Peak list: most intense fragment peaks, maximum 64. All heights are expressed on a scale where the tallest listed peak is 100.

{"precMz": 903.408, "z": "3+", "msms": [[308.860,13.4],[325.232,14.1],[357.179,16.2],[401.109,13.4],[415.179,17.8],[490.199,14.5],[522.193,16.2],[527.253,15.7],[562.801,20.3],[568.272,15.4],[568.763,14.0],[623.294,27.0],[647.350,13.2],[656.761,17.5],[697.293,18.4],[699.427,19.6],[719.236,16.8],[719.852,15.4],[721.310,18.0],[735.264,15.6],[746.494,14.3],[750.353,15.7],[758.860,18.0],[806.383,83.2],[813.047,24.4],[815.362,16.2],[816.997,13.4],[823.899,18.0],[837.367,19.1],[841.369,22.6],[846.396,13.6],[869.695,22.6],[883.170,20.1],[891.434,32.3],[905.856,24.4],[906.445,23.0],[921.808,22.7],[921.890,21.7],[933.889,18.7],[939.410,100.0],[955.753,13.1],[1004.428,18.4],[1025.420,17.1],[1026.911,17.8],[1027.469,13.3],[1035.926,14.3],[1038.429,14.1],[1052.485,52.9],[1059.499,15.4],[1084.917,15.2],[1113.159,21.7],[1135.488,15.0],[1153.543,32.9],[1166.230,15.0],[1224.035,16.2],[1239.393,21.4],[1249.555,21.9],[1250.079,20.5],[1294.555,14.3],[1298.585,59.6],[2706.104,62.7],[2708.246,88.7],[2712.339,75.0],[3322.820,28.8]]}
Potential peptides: {"KVC[+57.0215]QEMYLTYGDGEEVGGMWVEK": "possible"}
Observed mass: 2707.202 Da
Fragment matches: b7 (939.410), y7 (806.383), b10-H2O (1298.585), b8 (1052.485), b9 (1153.543), b9-H2O++ (568.272), b9-NH3++ (568.763)

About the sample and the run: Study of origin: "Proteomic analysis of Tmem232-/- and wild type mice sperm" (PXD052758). Taxon: Mus musculus. Conditions of this sample: material: sperm from caudal epididymis; time: 8 weeks old; multiplexed genotypes: Tmem232 knockout and wild type. The protease used was trypsin. Source instrument: timsTOF Pro. Multiply charged fragments may be listed at their singly charged m/z, since the data were charge-deconvoluted.